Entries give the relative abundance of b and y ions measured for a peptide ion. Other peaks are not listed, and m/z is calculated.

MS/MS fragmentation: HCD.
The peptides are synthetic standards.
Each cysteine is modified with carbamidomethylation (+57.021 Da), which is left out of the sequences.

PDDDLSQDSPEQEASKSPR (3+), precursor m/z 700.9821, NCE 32
175.119: 8 "y1"
213.087: 35 "b2"
272.172: 25 "y2"
287.669: 4 "y5++"
323.188: 12 "y6++"
328.114: 44 "b3"
359.204: 44 "y3"
387.709: 4 "y7++"
443.141: 100 "b4"
451.738: 15 "y8++"
487.299: 19 "y4"
516.259: 6 "y9++"
556.225: 36 "b5"
564.786: 74 "y10++"
574.331: 46 "y5"
608.302: 56 "y11++"
643.257: 14 "b6"
645.368: 53 "y6"
665.815: 25 "y12++"
729.845: 17 "y13++"
771.316: 7 "b7"
773.361: 74 "y14++"
774.410: 45 "y7"
829.903: 19 "y15++"
886.342: 16 "b8"
887.416: 14 "y16++"
902.469: 31 "y8"
944.930: 21 "y17++"
973.375: 13 "b9"
1002.443: 23 "y18++"
1031.512: 12 "y9"
1128.564: 37 "y10"
1199.470: 6 "b11"
1215.596: 11 "y11"
1330.623: 11 "y12"

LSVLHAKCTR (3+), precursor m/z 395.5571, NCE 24
175.119: 1 "y1"
201.123: 4 "b2"
275.671: 1 "b5++"
276.167: 1 "y2"
300.192: 1 "b3"
318.168: 1 "y5++"
386.698: 15 "y6++"
436.197: 2 "y3"
443.240: 13 "y7++"
492.774: 31 "y8++"
536.290: 100 "y9++"
564.292: 3 "y4"
635.329: 8 "y5"
772.388: 5 "y6"
885.472: 1 "y7"

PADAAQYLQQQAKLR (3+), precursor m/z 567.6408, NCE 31
169.097: 49 "b2"
175.119: 29 "y1"
244.171: 2 "y4++"
284.124: 68 "b3"
288.203: 24 "y2"
308.200: 2 "y5++"
355.161: 35 "b4"
372.230: 4 "y6++"
416.298: 24 "y3"
426.198: 29 "b5"
436.259: 12 "y7++"
487.335: 47 "y4"
492.801: 21 "y8++"
554.257: 65 "b6"
574.333: 41 "y9++"
615.394: 57 "y5"
638.362: 33 "y10++"
673.881: 83 "y11++"
709.399: 62 "y12++"
717.320: 48 "b7"
743.452: 83 "y6"
763.902: 2 "b14++"
766.913: 100 "y13++"
802.431: 91 "y14++"
830.404: 10 "b8"
871.511: 87 "y7"
958.463: 4 "b9"
984.595: 41 "y8"
1086.521: 2 "b10"
1147.658: 32 "y9"
1275.717: 7 "y10"
1346.754: 1 "y11"